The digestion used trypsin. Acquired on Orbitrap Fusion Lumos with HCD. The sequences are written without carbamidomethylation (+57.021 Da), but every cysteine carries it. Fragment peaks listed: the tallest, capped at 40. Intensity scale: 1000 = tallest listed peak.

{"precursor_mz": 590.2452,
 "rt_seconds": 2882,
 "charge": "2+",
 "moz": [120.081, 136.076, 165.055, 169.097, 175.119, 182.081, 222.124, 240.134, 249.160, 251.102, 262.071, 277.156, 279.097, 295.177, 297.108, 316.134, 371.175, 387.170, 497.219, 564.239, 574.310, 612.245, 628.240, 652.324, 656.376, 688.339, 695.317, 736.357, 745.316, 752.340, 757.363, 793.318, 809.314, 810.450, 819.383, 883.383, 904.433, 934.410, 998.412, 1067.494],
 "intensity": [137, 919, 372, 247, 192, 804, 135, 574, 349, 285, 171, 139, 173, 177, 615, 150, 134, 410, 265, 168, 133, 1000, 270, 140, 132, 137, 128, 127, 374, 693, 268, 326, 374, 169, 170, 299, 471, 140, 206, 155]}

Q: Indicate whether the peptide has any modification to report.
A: Yes, the peptide bears oxidation on M4.

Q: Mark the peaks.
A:
136.08: Imm-Y
182.08: y(1)
752.34: b(9)
297.11: y(2)
240.13: b(3)
387.17: b(4)
793.32: y(8)
883.38: b(10)
497.22: int. PPGGGM
169.10: b(2)
998.41: b(11)
279.10: y(2)-H2O
819.38: b(10)-CH4SO
316.13: int. PAM(ox)
934.41: b(11)-CH4SO
688.34: b(9)-CH4SO
222.12: b(3)-H2O
695.32: b(8)

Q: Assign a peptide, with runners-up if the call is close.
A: APAM(ox)PPGGGMDY - highly likely, 95%

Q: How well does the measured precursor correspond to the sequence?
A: Computed m/z 590.2441, giving +1.9 ppm error.